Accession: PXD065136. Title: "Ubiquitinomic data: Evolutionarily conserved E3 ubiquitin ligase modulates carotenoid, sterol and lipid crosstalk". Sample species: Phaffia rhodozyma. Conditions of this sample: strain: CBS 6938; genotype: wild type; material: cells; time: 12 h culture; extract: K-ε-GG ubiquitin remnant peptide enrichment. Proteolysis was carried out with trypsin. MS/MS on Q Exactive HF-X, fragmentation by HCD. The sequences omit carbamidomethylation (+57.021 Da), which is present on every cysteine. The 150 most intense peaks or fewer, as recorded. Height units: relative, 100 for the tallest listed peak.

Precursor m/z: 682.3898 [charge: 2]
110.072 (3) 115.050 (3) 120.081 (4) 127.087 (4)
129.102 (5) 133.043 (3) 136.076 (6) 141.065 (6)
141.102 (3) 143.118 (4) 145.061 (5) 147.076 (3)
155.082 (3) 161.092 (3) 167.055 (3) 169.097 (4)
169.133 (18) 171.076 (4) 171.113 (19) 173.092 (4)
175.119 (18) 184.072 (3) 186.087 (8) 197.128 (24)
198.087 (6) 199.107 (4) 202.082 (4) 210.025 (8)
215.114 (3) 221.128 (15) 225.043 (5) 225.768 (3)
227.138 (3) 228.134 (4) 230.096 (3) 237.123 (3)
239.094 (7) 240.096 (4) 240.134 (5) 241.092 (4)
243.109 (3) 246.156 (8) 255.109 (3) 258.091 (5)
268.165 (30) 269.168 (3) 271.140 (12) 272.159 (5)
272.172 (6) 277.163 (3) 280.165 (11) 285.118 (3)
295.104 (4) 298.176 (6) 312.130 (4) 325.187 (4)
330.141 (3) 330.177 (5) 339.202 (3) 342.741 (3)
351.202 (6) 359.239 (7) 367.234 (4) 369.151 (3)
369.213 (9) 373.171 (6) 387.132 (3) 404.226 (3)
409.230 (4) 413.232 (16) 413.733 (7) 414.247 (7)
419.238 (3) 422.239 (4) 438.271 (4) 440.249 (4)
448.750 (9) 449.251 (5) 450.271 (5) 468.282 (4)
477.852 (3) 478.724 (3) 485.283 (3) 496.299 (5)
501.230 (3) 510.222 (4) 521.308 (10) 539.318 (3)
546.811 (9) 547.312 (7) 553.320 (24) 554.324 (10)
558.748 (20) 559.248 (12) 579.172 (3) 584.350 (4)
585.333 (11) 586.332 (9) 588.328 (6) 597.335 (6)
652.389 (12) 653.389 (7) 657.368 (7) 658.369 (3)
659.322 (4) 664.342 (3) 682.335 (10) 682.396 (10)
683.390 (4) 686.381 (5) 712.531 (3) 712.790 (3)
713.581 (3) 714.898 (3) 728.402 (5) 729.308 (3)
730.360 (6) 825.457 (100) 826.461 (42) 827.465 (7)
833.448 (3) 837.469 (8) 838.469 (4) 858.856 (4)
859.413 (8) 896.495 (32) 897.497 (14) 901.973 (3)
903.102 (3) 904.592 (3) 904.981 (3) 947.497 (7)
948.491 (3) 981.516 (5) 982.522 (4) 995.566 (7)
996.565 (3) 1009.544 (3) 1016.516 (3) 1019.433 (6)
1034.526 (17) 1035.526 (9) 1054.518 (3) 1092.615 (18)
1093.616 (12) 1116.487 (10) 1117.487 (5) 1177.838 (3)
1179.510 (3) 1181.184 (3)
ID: VATPVAPAATAPAAR
ID confidence: 99%
Next best: none in contention
Formula: C60H102N18O18 | Monoisotopic mass: 1362.7619 Da | Precursor mass error: +2.3 ppm | Matched intensity: 44% | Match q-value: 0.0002 | Protein match: RRM motif-containing protein (A0A0F7SUJ4) | Taxon: Phaffia rhodozyma | Measured neutral mass: 1362.765 Da | Order taken from the database: V1-A2, A9-T10, P12-A13
Interpreted peaks: a(2) 143.118, b(2) 171.113, y(1) 175.119, APA internal 240.134, y(2) 246.156, PVA internal 268.165, PVA internal isotope 269.168, b(3) 272.159, TPV-H2O internal 280.165, TPV internal 298.176, VAPA internal 339.202, b(4)-H2O 351.202, b(4) 369.213, y(9)-H2O^2 404.226, y(9)^2 413.232, y(9)^2 isotope 413.733, y(4) 414.247, y(10)^2 448.750, y(10)^2 isotope 449.251, b(5)-H2O 450.271, b(5) 468.282, y(5) 485.283, b(6)-H2O 521.308, b(6) 539.318, y(12)^2 546.811, y(12)^2 isotope 547.312, y(13)-H2O^2 588.328, y(13)^2 597.335, y(7) 657.368, y(7) isotope 658.369, y(8) 728.402, y(9) 825.457, y(9) isotope 826.461, y(9) 2nd isotope 827.465, y(10) 896.495, y(10) isotope 897.497, y(11) 995.566, y(11) isotope 996.565, y(12) 1092.615, y(12) isotope 1093.616